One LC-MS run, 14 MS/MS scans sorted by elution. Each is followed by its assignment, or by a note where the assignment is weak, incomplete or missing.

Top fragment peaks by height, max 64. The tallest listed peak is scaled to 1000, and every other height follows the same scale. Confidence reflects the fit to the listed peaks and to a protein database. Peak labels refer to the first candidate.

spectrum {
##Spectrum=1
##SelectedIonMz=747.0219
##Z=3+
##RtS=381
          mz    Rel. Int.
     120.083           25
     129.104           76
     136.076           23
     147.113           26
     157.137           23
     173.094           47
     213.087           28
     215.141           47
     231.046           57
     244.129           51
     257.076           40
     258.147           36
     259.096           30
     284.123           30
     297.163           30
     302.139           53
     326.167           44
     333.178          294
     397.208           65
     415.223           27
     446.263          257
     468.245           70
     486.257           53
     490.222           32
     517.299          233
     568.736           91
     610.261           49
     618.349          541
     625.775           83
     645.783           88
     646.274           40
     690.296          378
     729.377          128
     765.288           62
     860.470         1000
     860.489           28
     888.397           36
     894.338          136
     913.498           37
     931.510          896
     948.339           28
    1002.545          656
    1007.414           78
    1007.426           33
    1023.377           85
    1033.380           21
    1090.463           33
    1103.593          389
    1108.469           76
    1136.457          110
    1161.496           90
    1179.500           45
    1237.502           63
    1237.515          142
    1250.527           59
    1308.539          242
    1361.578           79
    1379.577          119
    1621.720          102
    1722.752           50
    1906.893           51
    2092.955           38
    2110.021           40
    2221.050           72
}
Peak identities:
147.11  y1 +K
333.18  y3 +GE
446.26  y4 +L
517.30  y5 +A
618.35  y6 +T
860.47  y8 +IE
931.51  y9 +A
1002.55  y10 +A
1103.59  y11 +T
765.29  b4
894.34  b5 +E
1023.38  b6 +E
1136.46  b7 +L
568.74  b7^2
1237.50  b8 +T
1308.54  b9 +A
1379.58  b10 +A
690.30  b10^2
1621.72  b12 +IE
1722.75  b13 +T
1906.89  b15 +AL
2092.96  b17 +GE
129.10  y1-H2O
258.15  y2-H2O
729.38  y7-H2O
913.50  y9-H2O
610.26  b8-H2O^2
645.78  b9-H2O^2
646.27  b9-NH3^2
1361.58  b10-H2O
888.40  b14-H2O^2
1108.47  a7
215.14  int. LT
244.13  int. TAA
415.22  int. ELTA
Candidates: {"VKC[+305.0682]EEELTAAIETALGEK": "very likely"}
Monoisotopic mass: 2238.0396 Da
Bonds covered: 12 of 17

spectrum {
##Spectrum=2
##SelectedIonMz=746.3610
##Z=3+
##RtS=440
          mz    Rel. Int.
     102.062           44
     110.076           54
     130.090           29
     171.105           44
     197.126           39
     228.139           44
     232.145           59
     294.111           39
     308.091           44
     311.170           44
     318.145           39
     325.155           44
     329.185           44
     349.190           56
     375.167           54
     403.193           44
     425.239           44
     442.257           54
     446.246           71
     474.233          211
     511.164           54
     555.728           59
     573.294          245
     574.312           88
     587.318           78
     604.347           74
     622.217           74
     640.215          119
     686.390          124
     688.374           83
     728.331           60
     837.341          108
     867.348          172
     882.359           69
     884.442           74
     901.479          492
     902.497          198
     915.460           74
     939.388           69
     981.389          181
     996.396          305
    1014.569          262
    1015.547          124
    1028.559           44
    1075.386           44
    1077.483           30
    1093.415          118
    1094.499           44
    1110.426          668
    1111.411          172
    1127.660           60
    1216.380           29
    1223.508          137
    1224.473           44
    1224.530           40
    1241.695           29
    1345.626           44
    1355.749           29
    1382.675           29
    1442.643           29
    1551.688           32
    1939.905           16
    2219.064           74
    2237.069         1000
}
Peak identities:
640.22  y3 +C[+305.0682]GR
882.36  y5 +LE
996.40  y7 +GG
1110.43  y8 +N
555.73  y8^2
1223.51  y9 +I
1551.69  y12 +TNI
197.13  b2 +VP
474.23  b5 +GYG
573.29  b6 +V
686.39  b7 +I
901.48  b9 +TN
1014.57  b10 +I
1127.66  b11 +I
1241.70  b12 +N
1355.75  b14 +GG
1093.42  y8-NH3
884.44  b9-NH3
2237.07  precursor
311.17  int. ITN-H2O
318.15  int. PGY
329.19  int. ITN
375.17  int. PGYG
587.32  int. PGYGVI
Candidates: {"VPGYGVITNIINGGLEC[+305.0682]GR": "very likely"}
Monoisotopic mass: 2236.0616 Da
Bonds covered: 10 of 18

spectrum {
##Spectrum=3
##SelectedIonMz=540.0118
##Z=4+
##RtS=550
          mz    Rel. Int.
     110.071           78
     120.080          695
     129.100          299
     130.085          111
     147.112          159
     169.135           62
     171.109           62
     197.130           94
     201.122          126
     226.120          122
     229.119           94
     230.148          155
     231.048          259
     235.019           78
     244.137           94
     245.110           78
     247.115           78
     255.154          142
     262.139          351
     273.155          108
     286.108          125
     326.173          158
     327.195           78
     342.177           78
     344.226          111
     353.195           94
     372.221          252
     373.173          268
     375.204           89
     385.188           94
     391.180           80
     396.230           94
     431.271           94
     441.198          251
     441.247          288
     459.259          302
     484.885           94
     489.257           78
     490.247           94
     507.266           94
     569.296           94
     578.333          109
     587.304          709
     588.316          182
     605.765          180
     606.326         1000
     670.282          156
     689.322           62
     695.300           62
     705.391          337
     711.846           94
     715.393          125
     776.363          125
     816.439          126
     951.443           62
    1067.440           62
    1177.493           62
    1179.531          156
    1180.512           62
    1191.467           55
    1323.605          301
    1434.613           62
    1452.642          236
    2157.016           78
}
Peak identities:
147.11  y1 +K
262.14  y2 +D
391.18  y3 +E
490.25  y4 +V
587.30  y5 +P
715.39  y6 +K
816.44  y7 +T
670.28  y9^2 +DC[+305.0682]
1452.64  y10 +I
484.89  y10^3
776.36  y11^2 +V
273.16  b3 +KGS
372.22  b4 +V
459.26  b5 +S
606.33  b6 +F
705.39  b7 +V
353.20  b7^2
130.09  y1-NH3
245.11  y2-NH3
373.17  y3-H2O
569.30  y5-H2O
1434.61  y10-H2O
441.25  b5-H2O
588.32  b6-H2O
344.23  a4
2157.02  precursor
201.12  int. ID-CO
229.12  int. ID
230.15  int. TK
326.17  int. PVE
441.20  int. PVED
120.08  Imm-F
Candidates: {"KGSVSFVIDC[+305.0682]TKPVEDK": "very likely"}
Monoisotopic mass: 2156.0130 Da
Bonds covered: 13 of 16

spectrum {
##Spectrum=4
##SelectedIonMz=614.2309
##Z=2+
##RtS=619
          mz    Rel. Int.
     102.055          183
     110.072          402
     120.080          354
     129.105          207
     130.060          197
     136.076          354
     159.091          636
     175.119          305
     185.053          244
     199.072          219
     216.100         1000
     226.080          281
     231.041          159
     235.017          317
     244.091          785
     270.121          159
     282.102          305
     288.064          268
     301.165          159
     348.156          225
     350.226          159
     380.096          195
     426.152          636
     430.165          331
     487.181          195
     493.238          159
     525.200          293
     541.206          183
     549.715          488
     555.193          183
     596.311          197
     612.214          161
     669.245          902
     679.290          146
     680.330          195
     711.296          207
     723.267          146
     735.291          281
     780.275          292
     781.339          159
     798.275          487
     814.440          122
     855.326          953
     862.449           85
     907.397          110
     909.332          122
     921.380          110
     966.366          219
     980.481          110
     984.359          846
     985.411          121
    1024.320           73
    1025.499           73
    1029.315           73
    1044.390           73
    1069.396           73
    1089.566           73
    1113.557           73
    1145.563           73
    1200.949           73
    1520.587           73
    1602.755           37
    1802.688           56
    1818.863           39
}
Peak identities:
555.19  y2 +C[+305.0682]K
798.28  y4 +GW
984.36  y5 +W
244.09  b2 +NE
430.17  b3 +W
487.18  b4 +G
780.28  y4-H2O
226.08  b2-H2O
216.10  a2
102.06  Imm-E
159.09  Imm-W
Candidates: {"NEWGWC[+305.0682]K": "likely"}

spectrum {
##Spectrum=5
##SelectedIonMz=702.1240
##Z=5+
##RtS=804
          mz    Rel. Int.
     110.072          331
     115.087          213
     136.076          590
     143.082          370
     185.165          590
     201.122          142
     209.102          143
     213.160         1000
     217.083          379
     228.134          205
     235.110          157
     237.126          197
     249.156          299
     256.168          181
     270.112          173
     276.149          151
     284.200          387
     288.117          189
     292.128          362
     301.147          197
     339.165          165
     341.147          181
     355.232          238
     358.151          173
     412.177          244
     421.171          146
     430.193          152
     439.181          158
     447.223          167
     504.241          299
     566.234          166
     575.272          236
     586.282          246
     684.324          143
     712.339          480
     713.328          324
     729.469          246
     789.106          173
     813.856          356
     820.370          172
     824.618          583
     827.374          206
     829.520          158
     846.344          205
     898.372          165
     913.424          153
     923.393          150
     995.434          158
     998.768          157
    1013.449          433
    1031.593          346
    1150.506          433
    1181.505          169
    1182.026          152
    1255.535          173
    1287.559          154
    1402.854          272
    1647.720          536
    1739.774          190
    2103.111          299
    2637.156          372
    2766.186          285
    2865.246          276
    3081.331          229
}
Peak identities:
447.22  y4
504.24  y5 +G
575.27  y6 +A
712.34  y7 +H
827.37  y8 +D
1013.45  y9 +W
1150.51  y10 +H
1287.56  y11 +H
813.86  y14^2 +TTH
1739.77  y15 +L
1181.51  y18^2 +DC[+305.0682]V
2766.19  y22
2865.25  y23 +V
998.77  y24^3 +E
3081.33  y25 +S
1647.72  y28^2 +AAA
213.16  b2 +VL
284.20  b3 +A
355.23  b4 +A
430.19  y4-NH3
995.43  y9-H2O
185.17  a2
115.09  int. AA-CO
143.08  int. AA
209.10  int. HA
217.08  int. SE
228.13  int. VGA
235.11  int. AY
256.17  int. LAA
288.12  int. ASE
292.13  int. GAY
110.07  Imm-H
136.08  Imm-Y
Candidates: {"VLAAASEVGAYIDC[+305.0682]VLTTHHHWDHAGGNEK": "very likely"}
Monoisotopic mass: 3505.5779 Da
Bonds covered: 18 of 29

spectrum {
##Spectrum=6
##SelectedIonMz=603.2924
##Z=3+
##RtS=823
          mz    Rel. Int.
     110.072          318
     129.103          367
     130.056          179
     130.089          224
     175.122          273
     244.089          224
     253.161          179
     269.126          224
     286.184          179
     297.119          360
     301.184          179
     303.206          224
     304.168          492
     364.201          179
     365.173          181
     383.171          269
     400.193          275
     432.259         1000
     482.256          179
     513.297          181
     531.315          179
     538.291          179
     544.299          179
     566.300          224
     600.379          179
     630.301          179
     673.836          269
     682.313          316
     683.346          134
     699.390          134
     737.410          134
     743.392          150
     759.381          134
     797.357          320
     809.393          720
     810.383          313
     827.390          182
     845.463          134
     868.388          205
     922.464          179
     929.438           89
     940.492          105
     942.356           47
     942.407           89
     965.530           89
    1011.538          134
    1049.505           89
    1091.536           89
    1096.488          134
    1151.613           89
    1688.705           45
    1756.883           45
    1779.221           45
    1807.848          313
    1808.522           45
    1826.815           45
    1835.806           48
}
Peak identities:
432.26  y3 +ERK
531.32  y4 +V
682.31  y5 +C[+47.9847]
797.36  y6 +D
868.39  y7 +A
1096.49  y9 +DL
827.39  b7
940.49  b8 +L
1011.54  b9 +A
129.10  y1-H2O
130.09  y1-NH3
286.18  y2-NH3
297.12  b3-H2O
566.30  b5-H2O
809.39  b7-H2O
810.38  b7-NH3
922.46  b8-H2O
400.19  int. RQD
Candidates: {"EGQLRQDLADC[+47.9847]VERK": "very likely"}
Monoisotopic mass: 1806.8530 Da
Bonds covered: 7 of 14

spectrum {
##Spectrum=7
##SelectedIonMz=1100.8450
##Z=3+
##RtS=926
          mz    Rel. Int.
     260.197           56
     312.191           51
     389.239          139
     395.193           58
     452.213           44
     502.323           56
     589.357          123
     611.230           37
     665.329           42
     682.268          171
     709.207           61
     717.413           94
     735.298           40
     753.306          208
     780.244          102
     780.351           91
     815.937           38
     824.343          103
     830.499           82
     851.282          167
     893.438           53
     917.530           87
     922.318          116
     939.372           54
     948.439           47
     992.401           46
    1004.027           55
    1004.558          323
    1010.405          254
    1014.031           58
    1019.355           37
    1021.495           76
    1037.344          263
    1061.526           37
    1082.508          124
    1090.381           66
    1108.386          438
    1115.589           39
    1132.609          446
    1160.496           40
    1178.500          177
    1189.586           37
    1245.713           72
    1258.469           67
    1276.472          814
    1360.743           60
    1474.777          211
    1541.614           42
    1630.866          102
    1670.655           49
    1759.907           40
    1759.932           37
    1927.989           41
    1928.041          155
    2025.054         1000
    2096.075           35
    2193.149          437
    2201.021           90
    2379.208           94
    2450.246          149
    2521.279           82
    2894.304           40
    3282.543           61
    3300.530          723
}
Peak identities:
260.20  y2 +LK
389.24  y3 +E
502.32  y4 +L
589.36  y5 +S
717.41  y6 +Q
830.50  y7 +L
917.53  y8 +S
1004.56  y9 +S
1132.61  y10 +Q
1245.71  y11 +I
1360.74  y12 +D
1474.78  y13 +N
1630.87  y15 +GV
815.94  y15^2
1759.91  y16 +E
1927.99  y18 +PA
2025.05  y19 +P
2096.08  y20 +A
2193.15  y21 +P
2379.21  y23 +DA
2450.25  y24 +A
2521.28  y25 +A
709.21  b6
780.24  b7 +A
851.28  b8 +A
922.32  b9 +A
1037.34  b10 +D
1108.39  b11 +A
1276.47  b13 +PA
1541.61  b16 +PPA
1670.66  b17 +E
1115.59  y10-NH3
1004.03  y19-H2O^2
611.23  b6-H3PO4
682.27  b7-H3PO4
753.31  b8-H3PO4
824.34  b9-H3PO4
939.37  b10-H3PO4
1010.41  b11-H3PO4
1090.38  b11-H2O
1178.50  b13-H3PO4
1258.47  b13-H2O
3300.53  precursor
395.19  int. PPAE
452.21  int. PPAEG
Candidates: {"ADES[+79.9663]PEAAADAPAPPAEGVNDIQSSLQSLELK": "near certain"}
Monoisotopic mass: 3299.5082 Da
Bonds covered: 23 of 31

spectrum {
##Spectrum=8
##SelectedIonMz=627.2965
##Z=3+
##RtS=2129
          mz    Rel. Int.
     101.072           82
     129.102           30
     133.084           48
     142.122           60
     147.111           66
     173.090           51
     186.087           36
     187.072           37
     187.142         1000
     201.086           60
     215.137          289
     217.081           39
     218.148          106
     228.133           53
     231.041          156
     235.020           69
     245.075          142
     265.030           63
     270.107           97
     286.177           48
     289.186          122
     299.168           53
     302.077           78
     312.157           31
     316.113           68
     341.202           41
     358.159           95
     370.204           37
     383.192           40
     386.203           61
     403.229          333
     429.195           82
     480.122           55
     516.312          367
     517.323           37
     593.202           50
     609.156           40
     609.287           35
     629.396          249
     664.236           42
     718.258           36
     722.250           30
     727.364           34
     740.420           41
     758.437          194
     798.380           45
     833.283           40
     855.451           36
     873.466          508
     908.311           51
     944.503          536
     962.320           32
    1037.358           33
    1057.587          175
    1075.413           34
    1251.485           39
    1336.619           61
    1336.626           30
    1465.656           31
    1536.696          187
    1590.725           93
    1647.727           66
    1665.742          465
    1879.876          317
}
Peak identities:
147.11  y1 +K
218.15  y2 +A
289.19  y3 +A
403.23  y4 +N
516.31  y5 +I
629.40  y6 +L
758.44  y7 +E
873.47  y8 +D
944.50  y9 +A
1057.59  y10 +L
1465.66  y11 +C[+305.0682]
1665.74  y13 +AE
215.14  b2 +TI
286.18  b3 +A
1251.49  b9
129.10  y1-H2O
386.20  y4-NH3
855.45  y8-H2O
1647.73  y13-H2O
187.14  a2
1879.88  precursor
173.09  int. AE-CO
186.09  int. NA
187.07  int. AD
201.09  int. AE
217.08  int. DE-CO
228.13  int. IN
245.08  int. DE
299.17  int. INA
316.11  int. ADE
358.16  int. DEL
370.20  int. INAA
429.20  int. LADE
593.20  int. C[+305.0682]LA
722.25  int. IAEC[+305.0682]
Candidates: {"TIAEC[+305.0682]LADELINAAK": "very likely"}
Monoisotopic mass: 1878.8703 Da
Bonds covered: 13 of 14

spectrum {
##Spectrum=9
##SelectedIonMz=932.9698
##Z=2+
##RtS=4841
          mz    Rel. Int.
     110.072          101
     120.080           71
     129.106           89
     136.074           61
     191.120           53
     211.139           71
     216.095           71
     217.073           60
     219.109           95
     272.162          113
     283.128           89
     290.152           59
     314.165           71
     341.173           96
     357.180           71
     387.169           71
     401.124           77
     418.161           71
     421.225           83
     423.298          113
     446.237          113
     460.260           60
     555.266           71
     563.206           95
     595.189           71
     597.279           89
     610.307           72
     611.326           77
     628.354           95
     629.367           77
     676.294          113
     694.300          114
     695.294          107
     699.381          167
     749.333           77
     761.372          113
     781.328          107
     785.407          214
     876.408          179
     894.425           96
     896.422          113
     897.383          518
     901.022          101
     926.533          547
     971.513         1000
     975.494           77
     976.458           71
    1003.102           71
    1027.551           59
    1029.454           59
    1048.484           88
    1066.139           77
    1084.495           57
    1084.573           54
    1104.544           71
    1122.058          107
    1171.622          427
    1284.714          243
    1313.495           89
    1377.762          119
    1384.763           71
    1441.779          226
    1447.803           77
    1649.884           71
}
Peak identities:
761.37  y7
971.51  y9 +PI
1171.62  y11 +SI
1284.71  y12 +I
1447.80  y13 +Y
216.10  b2 +SQ
418.16  b4 +SD
694.30  b6 +YI
781.33  b7 +S
894.43  b8 +I
1104.54  b10 +PI
401.12  b4-NH3
563.21  b5-H2O
676.29  b6-H2O
876.41  b8-H2O
446.24  int. GPYK
136.07  Imm-Y
Candidates: {"SQSDYISIPIEGPYKPA": "very likely"}
Monoisotopic mass: 1863.9254 Da
Bonds covered: 7 of 16

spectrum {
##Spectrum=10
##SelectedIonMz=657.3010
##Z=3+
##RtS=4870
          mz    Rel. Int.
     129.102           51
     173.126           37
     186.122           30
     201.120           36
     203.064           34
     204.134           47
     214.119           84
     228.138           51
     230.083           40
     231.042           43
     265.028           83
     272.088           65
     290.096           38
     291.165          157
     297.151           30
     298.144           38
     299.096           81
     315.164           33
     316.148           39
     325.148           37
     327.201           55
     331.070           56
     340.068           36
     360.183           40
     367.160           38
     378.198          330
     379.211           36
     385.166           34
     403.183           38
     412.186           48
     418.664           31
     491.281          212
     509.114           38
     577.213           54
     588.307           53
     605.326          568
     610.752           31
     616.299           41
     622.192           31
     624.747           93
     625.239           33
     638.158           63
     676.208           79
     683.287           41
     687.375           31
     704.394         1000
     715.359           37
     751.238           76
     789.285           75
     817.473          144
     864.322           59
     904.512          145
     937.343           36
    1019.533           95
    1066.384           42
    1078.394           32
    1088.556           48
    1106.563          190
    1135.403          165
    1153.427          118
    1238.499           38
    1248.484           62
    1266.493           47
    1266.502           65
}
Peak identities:
204.13  y2 +GK
291.17  y3 +S
378.20  y4 +S
491.28  y5 +I
605.33  y6 +N
704.39  y7 +V
817.47  y8 +I
904.51  y9 +S
1019.53  y10 +D
1106.56  y11 +S
638.16  b3 +DNC[+305.0682]
751.24  b4 +L
864.32  b5 +L
1066.38  b7 +SD
1153.43  b8 +S
1266.50  b9 +I
129.10  y1-H2O
186.12  y2-H2O
360.18  y4-H2O
588.31  y6-NH3
687.38  y7-NH3
1088.56  y11-H2O
1135.40  b8-H2O
1248.48  b9-H2O
1238.50  a9
203.06  int. SD
214.12  int. VN
272.09  int. SDS-H2O
290.10  int. SDS
315.16  int. NIS
316.15  int. LSD
327.20  int. IVN
403.18  int. LSDS
Candidates: {"DNC[+305.0682]LLSDSIVNISSGK": "very likely"}
Monoisotopic mass: 1968.8769 Da
Bonds covered: 12 of 15

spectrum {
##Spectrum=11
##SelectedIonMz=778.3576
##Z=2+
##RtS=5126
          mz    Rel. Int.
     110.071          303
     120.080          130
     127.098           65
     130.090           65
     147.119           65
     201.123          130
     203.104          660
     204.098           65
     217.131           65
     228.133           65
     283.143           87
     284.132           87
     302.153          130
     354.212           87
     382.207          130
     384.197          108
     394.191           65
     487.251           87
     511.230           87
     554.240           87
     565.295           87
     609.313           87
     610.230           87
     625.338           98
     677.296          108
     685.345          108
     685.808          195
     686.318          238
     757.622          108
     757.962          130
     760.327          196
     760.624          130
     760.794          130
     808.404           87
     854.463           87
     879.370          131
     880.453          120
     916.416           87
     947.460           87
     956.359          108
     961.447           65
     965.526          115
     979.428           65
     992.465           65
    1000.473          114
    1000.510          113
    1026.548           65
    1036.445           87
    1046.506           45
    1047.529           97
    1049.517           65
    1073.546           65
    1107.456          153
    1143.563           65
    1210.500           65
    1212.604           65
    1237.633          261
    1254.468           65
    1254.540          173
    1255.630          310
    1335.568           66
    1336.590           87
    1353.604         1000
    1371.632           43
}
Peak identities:
203.10  y2 +PS
1073.55  y10
879.37  b8
1107.46  b10 +VE
1254.54  b11 +F
1353.60  b12 +V
880.45  b9-H3PO4
1255.63  b12-H3PO4
1336.59  b12-NH3
283.14  int. PNA
120.08  Imm-F
Candidates: {"T[+79.9663]TSLNPNAVEFVPS": "likely", "TT[+79.9663]SLNPNAVEFVPS": "long shot"}
Localization is not certain.

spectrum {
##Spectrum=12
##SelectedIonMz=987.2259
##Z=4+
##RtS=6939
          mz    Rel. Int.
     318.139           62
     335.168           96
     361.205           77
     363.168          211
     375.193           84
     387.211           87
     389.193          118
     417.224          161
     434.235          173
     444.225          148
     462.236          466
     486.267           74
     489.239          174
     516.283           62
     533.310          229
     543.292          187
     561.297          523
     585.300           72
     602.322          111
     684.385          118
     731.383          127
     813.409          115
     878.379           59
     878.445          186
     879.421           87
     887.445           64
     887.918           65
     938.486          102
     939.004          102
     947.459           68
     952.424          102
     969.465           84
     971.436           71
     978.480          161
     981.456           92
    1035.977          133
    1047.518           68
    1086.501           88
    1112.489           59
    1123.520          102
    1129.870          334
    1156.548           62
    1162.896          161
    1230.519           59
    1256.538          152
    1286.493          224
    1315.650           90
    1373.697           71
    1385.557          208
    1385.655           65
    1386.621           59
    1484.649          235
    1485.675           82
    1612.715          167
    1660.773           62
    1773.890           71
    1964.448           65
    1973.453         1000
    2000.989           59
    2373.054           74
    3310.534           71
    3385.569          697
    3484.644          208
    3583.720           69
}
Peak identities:
375.19  y3 +AER
489.24  y4 +N
602.32  y5 +I
731.38  y6 +E
878.45  y7 +F
1286.49  y8 +C[+305.0682]
1385.56  y9 +V
1484.65  y10 +V
1612.72  y11 +Q
1035.98  y16^2
2373.05  y19 +SSQ
1230.52  y20^2 +S
3385.57  y29
3484.64  y30 +V
3583.72  y31 +V
363.17  b4
462.24  b5 +V
561.30  b6 +V
1373.70  b14
938.49  b19^2
585.30  y5-NH3
444.23  b5-H2O
543.29  b6-H2O
533.31  a6
389.19  int. PPGH
Candidates: {"GSAFVVPPGHPVVEISSSQGSSNLQVVC[+305.0682]FEINAER": "toss-up"}

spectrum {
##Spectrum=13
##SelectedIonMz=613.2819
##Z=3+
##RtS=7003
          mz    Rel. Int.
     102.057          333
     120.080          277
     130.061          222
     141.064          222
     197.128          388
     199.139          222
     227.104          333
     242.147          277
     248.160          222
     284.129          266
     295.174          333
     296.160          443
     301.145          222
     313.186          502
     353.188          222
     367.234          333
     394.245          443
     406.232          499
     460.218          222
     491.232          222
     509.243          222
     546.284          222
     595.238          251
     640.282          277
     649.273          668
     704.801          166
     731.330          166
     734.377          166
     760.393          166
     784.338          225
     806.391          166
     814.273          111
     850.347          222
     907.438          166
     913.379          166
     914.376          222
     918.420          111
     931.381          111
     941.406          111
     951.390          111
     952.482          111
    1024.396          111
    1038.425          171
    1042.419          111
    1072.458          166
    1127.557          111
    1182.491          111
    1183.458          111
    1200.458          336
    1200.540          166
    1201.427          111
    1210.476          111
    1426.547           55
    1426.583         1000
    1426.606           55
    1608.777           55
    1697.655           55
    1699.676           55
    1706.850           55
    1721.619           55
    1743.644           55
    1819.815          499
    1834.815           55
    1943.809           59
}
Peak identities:
248.16  y2 +TK
406.23  y4 +GT
913.38  y6 +VC[+305.0682]
1042.42  y7 +E
1426.58  y11
242.15  b2 +QL
313.19  b3 +A
1024.40  y7-H2O
1182.49  y9-H2O
1183.46  y9-NH3
704.80  y11-H2O^2
295.17  b3-H2O
296.16  b3-NH3
394.25  b4-H2O
907.44  b9-H2O
Candidates: {"QLAVPEGTEVC[+305.0682]GTTK": "long shot"}

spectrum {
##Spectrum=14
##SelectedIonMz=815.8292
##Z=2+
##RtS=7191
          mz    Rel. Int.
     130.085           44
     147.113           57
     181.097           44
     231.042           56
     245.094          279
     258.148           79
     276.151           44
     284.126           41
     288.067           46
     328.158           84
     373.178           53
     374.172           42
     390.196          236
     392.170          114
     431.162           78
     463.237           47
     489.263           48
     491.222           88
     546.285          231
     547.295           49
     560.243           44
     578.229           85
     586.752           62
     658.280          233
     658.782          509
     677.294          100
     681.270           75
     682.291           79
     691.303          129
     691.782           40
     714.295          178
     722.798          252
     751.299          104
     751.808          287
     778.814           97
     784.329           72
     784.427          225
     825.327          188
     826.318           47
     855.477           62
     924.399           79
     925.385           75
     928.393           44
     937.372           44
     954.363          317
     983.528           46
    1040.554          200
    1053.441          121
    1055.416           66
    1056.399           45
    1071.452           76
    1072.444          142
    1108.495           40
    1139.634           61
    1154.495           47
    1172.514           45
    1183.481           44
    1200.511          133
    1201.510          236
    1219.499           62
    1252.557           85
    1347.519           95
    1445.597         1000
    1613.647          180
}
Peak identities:
147.11  y1 +K
276.15  y2 +E
390.20  y3 +N
489.26  y4 +V
546.29  y5 +G
954.36  y6 +C[+305.0682]
1053.44  y7 +V
1200.51  y8 +F
1347.52  y9 +M[+15.9949]
722.80  y10^2 +P
284.13  b3 +DAP
431.16  b4 +M[+15.9949]
578.23  b5 +F
677.29  b6 +V
130.09  y1-NH3
258.15  y2-H2O
373.18  y3-NH3
1183.48  y8-NH3
714.30  y10-NH3^2
Candidates: {"DAPM[+15.9949]FVC[+305.0682]GVNEK": "very likely"}
Monoisotopic mass: 1629.6473 Da
Bonds covered: 10 of 11

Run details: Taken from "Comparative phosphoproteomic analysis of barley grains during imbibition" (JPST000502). The study asks how after-ripening, which reduces grain dormancy, changes phosphosignaling in barley embryos during water imbibition. Freshly harvested and after-ripened half-grains were imbibed for 0, 1, 3 and 10 h, and the phosphoproteomes of the dissected embryos were compared. Enzyme used for proteolysis: trypsin. The instrument in this experiment was TripleTOF 5600.